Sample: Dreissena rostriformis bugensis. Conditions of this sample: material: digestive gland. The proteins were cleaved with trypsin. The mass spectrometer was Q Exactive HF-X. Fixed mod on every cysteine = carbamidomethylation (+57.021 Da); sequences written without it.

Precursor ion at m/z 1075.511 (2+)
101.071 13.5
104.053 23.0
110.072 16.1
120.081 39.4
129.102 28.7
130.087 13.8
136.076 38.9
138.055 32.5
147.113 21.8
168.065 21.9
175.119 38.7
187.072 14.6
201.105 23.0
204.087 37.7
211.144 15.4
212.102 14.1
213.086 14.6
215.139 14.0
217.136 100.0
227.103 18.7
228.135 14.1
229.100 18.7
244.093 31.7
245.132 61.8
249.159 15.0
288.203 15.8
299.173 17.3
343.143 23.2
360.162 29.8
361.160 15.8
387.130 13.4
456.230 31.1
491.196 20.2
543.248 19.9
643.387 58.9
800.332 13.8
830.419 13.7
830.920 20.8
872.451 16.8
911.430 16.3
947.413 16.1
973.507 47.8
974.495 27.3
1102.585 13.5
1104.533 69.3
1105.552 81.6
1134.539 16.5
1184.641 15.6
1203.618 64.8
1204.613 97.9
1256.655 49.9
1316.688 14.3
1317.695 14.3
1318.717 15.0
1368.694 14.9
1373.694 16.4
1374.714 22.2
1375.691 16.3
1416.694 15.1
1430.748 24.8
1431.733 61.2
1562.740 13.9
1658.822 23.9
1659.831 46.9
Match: none found
Observed mass: 2149.007 Da